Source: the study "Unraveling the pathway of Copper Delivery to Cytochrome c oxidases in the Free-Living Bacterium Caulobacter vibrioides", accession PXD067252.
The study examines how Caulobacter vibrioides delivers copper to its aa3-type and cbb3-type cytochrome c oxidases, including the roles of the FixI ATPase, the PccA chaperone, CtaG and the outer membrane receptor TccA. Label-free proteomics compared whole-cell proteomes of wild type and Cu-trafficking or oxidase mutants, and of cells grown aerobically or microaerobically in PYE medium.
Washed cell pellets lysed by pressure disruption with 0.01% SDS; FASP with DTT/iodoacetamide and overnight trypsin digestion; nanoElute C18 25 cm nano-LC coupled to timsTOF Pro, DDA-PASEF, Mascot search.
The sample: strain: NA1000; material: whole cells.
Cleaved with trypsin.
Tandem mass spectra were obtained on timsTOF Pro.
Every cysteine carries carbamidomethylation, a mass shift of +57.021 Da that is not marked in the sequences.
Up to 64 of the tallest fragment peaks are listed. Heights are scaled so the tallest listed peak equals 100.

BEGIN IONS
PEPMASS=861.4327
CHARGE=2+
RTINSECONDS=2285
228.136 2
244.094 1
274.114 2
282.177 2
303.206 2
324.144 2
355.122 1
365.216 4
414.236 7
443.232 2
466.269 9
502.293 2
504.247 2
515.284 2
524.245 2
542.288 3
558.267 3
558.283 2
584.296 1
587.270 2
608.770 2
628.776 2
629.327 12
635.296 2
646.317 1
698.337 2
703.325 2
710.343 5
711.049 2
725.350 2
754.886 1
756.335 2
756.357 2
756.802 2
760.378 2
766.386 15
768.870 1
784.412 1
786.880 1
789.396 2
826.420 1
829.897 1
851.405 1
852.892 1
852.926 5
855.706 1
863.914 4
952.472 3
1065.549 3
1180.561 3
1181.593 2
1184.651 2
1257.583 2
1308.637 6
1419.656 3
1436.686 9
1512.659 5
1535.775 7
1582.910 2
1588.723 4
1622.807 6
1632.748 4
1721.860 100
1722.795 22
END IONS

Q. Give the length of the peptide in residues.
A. The peptide has 14 residues.

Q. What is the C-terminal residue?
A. Lysine, symbol K.

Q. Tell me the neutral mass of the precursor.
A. 1720.851 Da, from (m/z − 1.00728) × 2.

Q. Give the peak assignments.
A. y3 (365.216) | b4 (414.236) | y4 (466.269) | b5 (542.288) | y5 (629.327) | y10-NH3^2 (646.317) | y11-NH3^2 (710.343) | y6 (766.386) | parent-NH3^2 (852.926) | y7 (952.472) | y8 (1065.549) | y9 (1180.561) | y10 (1308.637) | y11-NH3 (1419.656) | y11 (1436.686) | y12 (1535.775) | y13 (1622.807) | parent (1721.860)

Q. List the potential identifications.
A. VSVQQDLWHYTFAK
Estimated probability: 0.99
Other candidates: n/a

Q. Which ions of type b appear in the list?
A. b4 and b5.

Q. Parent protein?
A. Citrate lyase beta subunit (CCNA_03094, A0A0H3CAR4), residues 221 to 234.